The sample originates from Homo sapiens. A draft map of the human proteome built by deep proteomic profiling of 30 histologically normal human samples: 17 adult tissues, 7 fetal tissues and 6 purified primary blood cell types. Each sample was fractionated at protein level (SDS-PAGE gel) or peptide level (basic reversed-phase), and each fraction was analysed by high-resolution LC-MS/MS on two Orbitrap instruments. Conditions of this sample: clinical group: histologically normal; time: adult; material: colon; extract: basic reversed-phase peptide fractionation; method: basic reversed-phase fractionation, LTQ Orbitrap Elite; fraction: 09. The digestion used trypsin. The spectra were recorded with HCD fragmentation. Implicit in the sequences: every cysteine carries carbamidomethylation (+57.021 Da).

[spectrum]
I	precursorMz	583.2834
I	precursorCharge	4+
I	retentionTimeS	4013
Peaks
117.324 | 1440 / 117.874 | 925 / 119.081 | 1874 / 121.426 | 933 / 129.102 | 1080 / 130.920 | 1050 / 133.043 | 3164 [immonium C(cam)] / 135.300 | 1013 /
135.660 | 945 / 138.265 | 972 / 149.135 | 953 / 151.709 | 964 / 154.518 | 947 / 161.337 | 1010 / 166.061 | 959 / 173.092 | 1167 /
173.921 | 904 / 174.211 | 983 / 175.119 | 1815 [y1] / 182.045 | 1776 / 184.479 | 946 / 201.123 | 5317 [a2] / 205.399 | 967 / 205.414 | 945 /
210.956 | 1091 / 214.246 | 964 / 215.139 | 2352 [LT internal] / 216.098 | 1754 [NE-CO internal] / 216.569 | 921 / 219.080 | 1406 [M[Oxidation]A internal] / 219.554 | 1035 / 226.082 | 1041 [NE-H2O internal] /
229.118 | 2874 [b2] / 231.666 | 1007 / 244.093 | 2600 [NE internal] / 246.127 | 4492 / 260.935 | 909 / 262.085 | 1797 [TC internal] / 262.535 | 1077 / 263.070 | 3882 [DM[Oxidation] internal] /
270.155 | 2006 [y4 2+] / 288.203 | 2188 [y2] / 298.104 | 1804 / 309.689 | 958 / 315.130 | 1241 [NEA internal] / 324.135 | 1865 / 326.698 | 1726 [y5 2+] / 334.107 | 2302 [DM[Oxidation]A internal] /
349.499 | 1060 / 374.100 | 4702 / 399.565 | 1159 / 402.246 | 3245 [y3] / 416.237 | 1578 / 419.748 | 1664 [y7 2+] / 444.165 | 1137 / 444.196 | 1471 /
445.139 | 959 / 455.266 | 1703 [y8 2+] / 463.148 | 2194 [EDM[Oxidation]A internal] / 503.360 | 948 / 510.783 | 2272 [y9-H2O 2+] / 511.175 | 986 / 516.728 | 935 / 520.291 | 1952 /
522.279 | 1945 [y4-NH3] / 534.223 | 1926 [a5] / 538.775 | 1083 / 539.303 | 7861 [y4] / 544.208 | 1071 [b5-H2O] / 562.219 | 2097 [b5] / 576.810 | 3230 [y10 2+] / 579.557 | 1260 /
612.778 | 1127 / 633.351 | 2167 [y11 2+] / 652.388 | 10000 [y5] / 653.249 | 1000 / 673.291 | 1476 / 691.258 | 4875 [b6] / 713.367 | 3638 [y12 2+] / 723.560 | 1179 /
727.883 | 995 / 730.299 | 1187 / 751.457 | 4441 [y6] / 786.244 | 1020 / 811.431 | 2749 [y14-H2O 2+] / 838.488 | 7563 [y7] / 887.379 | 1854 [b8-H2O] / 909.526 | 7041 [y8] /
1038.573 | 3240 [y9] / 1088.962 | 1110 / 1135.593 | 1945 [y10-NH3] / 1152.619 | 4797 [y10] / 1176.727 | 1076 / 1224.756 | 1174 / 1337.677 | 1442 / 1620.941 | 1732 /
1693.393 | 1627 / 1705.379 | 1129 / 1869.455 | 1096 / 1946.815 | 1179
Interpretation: VEDM[Oxidation]AELTCLNEASVLHNLR [firm]
PTMs: oxidation on M4; Chemical formula: C96H160N28O35S2; Calculated monoisotopic mass: 2329.1042 Da; Mass error: +0.1 ppm; Bonds covered: 15 of 19; Organism: Homo sapiens; Order not shown by the fragments: V1-E2, D3-A5, L7-T8